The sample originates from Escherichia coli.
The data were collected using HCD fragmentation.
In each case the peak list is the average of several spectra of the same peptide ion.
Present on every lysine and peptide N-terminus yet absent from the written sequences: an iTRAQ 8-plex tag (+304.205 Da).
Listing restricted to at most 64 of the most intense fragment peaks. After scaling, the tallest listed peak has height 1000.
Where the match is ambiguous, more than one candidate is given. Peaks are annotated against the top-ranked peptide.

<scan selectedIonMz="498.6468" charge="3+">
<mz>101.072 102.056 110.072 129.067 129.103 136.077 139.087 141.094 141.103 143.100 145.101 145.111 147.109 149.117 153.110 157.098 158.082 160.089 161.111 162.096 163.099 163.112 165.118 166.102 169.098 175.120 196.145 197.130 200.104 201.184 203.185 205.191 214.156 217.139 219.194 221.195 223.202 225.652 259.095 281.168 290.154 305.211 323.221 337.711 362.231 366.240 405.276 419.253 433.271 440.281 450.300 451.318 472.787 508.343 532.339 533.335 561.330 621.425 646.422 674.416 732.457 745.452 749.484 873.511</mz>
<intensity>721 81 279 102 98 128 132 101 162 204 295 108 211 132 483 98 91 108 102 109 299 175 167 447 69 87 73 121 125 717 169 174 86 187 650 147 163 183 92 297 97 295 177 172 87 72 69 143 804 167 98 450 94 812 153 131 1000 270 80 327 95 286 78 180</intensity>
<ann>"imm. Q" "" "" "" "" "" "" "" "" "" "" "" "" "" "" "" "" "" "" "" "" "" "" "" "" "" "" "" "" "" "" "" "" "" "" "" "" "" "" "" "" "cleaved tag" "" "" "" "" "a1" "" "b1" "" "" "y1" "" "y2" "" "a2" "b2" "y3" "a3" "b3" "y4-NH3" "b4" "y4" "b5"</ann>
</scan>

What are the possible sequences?
QQLAQLGK
Estimated probability: 99%

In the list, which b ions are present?
b1, b2, b3, b4 and b5.

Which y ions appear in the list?
y1, y2, y3 and y4.

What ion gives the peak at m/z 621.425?
m/z 621.425 = y3; the last 3 residues (LGK), charge 1+.